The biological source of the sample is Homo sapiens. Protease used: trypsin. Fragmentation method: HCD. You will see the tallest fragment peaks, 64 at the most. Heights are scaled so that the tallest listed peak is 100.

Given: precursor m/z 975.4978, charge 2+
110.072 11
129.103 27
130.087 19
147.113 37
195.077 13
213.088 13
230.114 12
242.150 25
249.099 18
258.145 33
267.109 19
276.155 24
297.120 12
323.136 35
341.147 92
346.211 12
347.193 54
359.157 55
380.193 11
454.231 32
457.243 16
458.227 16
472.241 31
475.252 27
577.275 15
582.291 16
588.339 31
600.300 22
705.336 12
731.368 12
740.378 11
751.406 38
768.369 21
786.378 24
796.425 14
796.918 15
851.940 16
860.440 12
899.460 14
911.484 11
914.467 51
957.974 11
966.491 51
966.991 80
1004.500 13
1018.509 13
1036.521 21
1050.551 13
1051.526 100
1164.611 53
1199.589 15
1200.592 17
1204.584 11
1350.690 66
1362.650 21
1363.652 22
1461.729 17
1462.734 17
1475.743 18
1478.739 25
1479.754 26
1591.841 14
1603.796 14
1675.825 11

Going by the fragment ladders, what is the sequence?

Converting the precursor at m/z 975.4978 (2+) to neutral mass gives 1948.981 Da.

Take water plus a proton (19.018) as the start and read the y series from the C-terminus:
y1 147.113: +128.095 = K
y2 276.155: +129.042 = maybe E
y3 347.193: +71.038 = A
y4 475.252: +128.059 = Q
y5 588.339: +113.087 = L/I
y6 751.406: +163.067 = Y
y7 914.467: +163.061 = Y
y8 1051.526: +137.059 = H
y9 1164.611: +113.085 = L/I
y10 1350.690: +186.079 = W
y11 1478.739: +128.049 = Q
y12 1591.841: +113.102 = L/I
Delta (MH+ - last y): 358.15 = a stretch that the mass alone does not identify

Reading from the N-terminal end, the b series starts at a proton (1.007):
b(n) 359.157: +358.150 = a stretch that the mass alone does not identify
b(n) 472.241: +113.084 = L/I
b(n) 600.300: +128.059 = Q
b(n) 786.378: +186.078 = W
b(n) 899.460: +113.082 = L/I
b(n) 1036.521: +137.061 = H
b(n) 1199.589: +163.068 = Y
b(n) 1362.650: +163.061 = Y
b(n) 1475.743: +113.093 = L/I
b(n) 1603.796: +128.053 = Q
Taking water and the last b ion from MH+ leaves 328.18 = a stretch that the mass alone does not identify

Result: (358.150 Da)LQWLHYYLQA(129.042 Da)K, incomplete where a mass is shown. I and L are not distinguished.

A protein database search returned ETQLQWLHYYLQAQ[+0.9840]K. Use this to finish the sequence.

- ETQ: calculated 358.149, observed 358.150
- Q[+0.9840]: calculated 129.043, observed 129.042
The whole peptide comes to 1948.968 Da, against 1948.981 measured.

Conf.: high
Fragment assignments: 110.072 immonium H; 129.103 y1-H2O; 130.087 y1-NH3; 147.113 y1; 213.088 b2-H2O; 230.114 int TQ; 242.150 int QL; 258.145 y2-H2O; 276.155 y2; 341.147 b3-H2O; 347.193 y3; 359.157 b3; 454.231 b4-H2O; 457.243 y4-H2O; 458.227 y4-NH3; 472.241 b4; 475.252 y4; 577.275 int LHYY; 582.291 b5-H2O; 588.339 y5; 600.300 b5; 731.368 y11-NH3²⁺; 751.406 y6; 768.369 b6-H2O; 786.378 b6; 796.425 y12²⁺; 851.940 y13-NH3²⁺; 860.440 y13²⁺; 899.460 b7; 914.467 y7; 966.491 p-H2O²⁺; 966.991 p-NH3²⁺; 1018.509 b8-H2O; 1036.521 b8; 1051.526 y8; 1164.611 y9; 1199.589 b9; 1200.592 b9 13C; 1350.690 y10; 1362.650 b10; 1363.652 b10 13C; 1461.729 y11-NH3; 1462.734 y11-NH3 13C; 1475.743 b11; 1478.739 y11; 1479.754 y11 13C; 1591.841 y12; 1603.796 b12